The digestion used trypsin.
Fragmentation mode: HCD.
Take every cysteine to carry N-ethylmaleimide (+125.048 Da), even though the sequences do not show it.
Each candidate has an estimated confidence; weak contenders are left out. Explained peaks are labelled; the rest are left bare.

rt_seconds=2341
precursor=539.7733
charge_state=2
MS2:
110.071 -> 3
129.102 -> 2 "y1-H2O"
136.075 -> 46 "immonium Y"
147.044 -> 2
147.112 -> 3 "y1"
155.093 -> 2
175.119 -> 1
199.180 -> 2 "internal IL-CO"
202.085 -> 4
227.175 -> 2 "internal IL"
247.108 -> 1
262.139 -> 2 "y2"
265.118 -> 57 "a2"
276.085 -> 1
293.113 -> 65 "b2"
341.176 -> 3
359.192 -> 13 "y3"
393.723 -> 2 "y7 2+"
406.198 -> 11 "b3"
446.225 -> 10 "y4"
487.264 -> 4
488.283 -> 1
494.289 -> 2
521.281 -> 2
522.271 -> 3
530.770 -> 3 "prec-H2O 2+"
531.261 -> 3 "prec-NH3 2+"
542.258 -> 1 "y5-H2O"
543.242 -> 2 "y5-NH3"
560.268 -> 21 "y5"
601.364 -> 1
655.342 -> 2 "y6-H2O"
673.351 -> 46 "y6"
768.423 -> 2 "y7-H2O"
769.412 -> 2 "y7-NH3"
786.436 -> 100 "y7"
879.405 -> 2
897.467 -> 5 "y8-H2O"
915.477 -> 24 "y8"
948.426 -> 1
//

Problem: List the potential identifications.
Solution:
1. YEILNSPDK (0.99)